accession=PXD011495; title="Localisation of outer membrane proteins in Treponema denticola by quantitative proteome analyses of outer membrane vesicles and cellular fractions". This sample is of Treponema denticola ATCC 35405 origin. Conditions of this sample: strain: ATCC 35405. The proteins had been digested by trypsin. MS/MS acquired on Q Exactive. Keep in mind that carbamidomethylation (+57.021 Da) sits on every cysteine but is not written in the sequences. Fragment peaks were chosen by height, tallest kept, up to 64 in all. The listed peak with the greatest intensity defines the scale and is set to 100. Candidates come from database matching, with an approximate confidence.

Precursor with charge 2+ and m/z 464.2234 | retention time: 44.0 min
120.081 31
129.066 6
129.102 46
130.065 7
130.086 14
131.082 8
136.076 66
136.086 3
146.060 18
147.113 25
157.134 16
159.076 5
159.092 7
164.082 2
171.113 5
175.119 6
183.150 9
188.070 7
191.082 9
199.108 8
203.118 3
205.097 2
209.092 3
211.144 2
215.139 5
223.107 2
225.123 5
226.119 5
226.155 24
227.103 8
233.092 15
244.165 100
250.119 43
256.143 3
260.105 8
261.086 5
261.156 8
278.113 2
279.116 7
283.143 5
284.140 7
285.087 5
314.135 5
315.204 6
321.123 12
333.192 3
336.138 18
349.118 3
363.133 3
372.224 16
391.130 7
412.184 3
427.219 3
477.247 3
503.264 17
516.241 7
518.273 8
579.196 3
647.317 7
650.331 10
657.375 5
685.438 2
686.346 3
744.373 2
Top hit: NYFMGAPK [confident, 99%]
Modified residues: none; Elemental formula: C43H62N10O11S; Calculated monoisotopic mass: 926.4320 Da; Precursor error: +0.2 ppm; Bond coverage: 6 of 7; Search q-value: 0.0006; Source protein: Oligopeptide/dipeptide ABC transporter, periplasmic peptide-binding protein (TDE_0398, Q73QP5); Residues the ladder does not order: N1-Y2
Peak assignments: [(120.081, "immonium F"), (129.066, "internal GA"), (129.102, "y1-H2O"), (130.086, "y1-NH3"), (136.076, "immonium Y"), (147.113, "y1"), (226.119, "internal GAP"), (226.155, "y2-H2O"), (244.165, "y2"), (250.119, "a2"), (260.105, "b2-H2O"), (261.086, "b2-NH3"), (278.113, "b2"), (279.116, "internal FM"), (315.204, "y3"), (336.138, "internal FMG"), (372.224, "y4"), (503.264, "y5"), (650.331, "y6")]